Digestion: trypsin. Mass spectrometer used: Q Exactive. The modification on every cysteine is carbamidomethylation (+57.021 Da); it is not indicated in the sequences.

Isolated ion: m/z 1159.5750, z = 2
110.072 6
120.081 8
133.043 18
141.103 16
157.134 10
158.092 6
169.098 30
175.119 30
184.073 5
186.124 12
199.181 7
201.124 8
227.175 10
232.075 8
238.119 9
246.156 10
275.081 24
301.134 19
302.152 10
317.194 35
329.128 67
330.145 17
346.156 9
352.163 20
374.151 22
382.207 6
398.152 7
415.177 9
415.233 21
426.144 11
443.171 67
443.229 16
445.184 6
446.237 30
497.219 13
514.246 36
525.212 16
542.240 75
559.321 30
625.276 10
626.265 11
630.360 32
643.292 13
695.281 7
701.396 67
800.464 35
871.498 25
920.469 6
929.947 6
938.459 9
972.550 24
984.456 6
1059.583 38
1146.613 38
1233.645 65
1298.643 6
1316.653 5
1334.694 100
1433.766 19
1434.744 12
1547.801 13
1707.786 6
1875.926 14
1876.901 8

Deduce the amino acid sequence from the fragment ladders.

The precursor at m/z 1159.5750 with charge 2+ has a neutral mass of 2317.135 Da.

For the y series, read from the C-terminus and start from water plus a proton (19.018):
y1 175.119: +156.101 = R
y2 246.156: +71.037 = A
y3 317.194: +71.038 = A
y4 446.237: +129.043 = E
y5 559.321: +113.084 = L/I
y6 630.360: +71.039 = A
y7 701.396: +71.036 = A
y8 800.464: +99.068 = V
y9 871.498: +71.034 = A
y10 972.550: +101.052 = T
y11 1059.583: +87.033 = S
y12 1146.613: +87.030 = S
y13 1233.645: +87.032 = S
y14 1334.694: +101.049 = T
y15 1433.766: +99.072 = V
y16 1547.801: +114.035 = N
y(n) 1875.926: +328.125 = an unassigned stretch
Step from the final y ion to the whole peptide (MH+): 442.22 = an unassigned stretch

Reading from the N-terminal end, the b series starts at a proton (1.007):
b(n) 330.145: +329.138 = an unassigned stretch
b(n) 443.229: +113.084 = L/I
b(n) 984.456: +541.227 = an unassigned stretch

The steps fix [329.138]L[328.125]NVTSSSTAVAALEAAR, where a mass stands for residues that they leave open. Leu and Ile weigh the same, so both are written L.

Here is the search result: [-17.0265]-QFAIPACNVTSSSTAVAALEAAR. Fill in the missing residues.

The gap of 329.138 is [-17.0265]-QFA, calculated 329.138.
The gap of 328.125 is PAC[+57.0215], calculated 328.121.
Total: 2317.137 Da calculated, 2317.135 Da from the precursor.

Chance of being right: 99%
Assigned peaks: y1+ 175.12, y2+ 246.16, y3+ 317.19, y4+ 446.24, y5+ 559.32, y6+ 630.36, y7+ 701.40, y8+ 800.46, y9+ 871.50, y10+ 972.55, y11+ 1059.58, y12+ 1146.61, y13+ 1233.65, y14+ 1334.69, y15+ 1433.77, y16+ 1547.80, y19+ 1875.93, y19++ 938.46, b3+ 330.15, b4+ 443.23, b9+ 984.46, y1-NH3+ 158.09, y19-NH3++ 929.95, a3+ 302.15, a4+ 415.23, int(PA-CO) 141.10, int(PA) 169.10, int(VT) 201.12, int(AC) 232.08, int(CN) 275.08, int(PAC) 329.13, int(CNV) 374.15, int(PACN) 443.17, int(ACNV) 445.18, int(PACNV) 542.24, int(PACNVT) 643.29, Imm-F 120.08, Imm-C(cam) 133.04